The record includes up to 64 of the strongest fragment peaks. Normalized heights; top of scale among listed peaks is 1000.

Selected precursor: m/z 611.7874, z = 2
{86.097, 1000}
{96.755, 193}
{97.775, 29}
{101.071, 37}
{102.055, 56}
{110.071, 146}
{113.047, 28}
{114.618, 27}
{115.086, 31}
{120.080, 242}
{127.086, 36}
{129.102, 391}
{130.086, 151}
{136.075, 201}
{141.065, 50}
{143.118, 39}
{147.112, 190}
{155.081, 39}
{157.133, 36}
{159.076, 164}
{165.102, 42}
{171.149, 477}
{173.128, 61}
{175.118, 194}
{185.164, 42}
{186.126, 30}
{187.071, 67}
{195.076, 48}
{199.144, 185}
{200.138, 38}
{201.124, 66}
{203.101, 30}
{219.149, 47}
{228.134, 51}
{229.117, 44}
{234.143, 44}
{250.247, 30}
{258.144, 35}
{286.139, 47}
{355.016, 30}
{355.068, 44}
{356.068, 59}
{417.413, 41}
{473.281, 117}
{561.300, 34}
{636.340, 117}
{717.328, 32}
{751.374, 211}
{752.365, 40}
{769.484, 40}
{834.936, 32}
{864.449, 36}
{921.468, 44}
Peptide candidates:
1. GEDGLDYGGLAR: 0.99
Modifications: none
Chemical formula: C51H79N15O20
Precursor mass error: -1.9 ppm
Share of listed intensity explained: 42%
Bond coverage: 7 of 11
Source protein: HECT-type E3 ubiquitin transferase (TRIADDRAFT_23972, B3RVX8)
Position in protein: 261-272
Measured neutral mass: 1221.560 Da
Residues the ladder does not order: G1-E2, G8-A11
Assignments: imm(L/I) 86.097 | imm(E) 102.055 | imm(Y) 136.075 | a(2) 159.076 | y(1) 175.118 | b(2) 187.071 | int(GGL) 228.134 | int(DGL) 286.139 | y(5) 473.281 | y(6) 636.340 | y(7) 751.374 | y(8) 864.449 | y(9) 921.468

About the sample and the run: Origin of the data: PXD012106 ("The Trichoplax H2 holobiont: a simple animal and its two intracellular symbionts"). Material from Trichoplax sp. H2 was analysed. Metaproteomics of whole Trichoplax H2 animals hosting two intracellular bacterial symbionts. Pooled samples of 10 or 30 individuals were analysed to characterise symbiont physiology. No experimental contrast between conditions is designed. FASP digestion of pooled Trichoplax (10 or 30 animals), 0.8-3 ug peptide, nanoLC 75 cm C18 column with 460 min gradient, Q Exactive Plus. The digest was prepared with trypsin. Frag. method: HCD.